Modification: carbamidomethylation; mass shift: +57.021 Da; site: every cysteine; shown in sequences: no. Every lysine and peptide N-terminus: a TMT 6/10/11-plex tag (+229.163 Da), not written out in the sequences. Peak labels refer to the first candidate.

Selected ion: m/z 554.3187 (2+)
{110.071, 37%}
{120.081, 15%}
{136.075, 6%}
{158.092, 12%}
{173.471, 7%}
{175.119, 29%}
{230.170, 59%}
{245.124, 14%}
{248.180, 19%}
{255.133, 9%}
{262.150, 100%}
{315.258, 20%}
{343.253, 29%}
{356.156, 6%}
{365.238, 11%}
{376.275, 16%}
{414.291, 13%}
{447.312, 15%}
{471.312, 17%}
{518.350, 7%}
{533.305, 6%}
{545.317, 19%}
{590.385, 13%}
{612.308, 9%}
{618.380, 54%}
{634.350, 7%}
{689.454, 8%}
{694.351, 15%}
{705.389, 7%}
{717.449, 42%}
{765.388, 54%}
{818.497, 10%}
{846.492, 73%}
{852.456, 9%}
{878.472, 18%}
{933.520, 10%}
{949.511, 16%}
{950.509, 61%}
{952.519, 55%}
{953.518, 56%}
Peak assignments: 175.119 = y1, 262.150 = y2, 694.351 = y6, 765.388 = y7, 343.253 = b1, 414.291 = b2, 471.312 = b3, 618.380 = b4, 717.449 = b5, 846.492 = b6, 933.520 = b7, 158.092 = y1-NH3, 245.124 = y2-NH3, 315.258 = a1, 590.385 = a4, 689.454 = a5, 818.497 = a6, 545.317 = precursor-H2O++, 120.081 = immonium F, 230.170 = intact tag
Peptide: IAGFVESR
Confidence: very strong, 99%
Modifications: only the fixed ones
Backbone bonds with an ion: 7 of 7
Organism: Chaetomium thermophilum

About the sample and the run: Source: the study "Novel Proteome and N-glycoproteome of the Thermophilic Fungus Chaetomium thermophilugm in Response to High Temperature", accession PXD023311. The sample material stems from Thermochaetoides thermophila. The sample: strain: CGMCC 3.17990; material: mycelium; medium: CCM medium; time: 3 days growth; temperature: 30, 50 and 55 °C mixed in one TMT set; fraction: 13. The protein sample was treated with trypsin for digestion. These are HCD spectra acquired on Q Exactive Plus.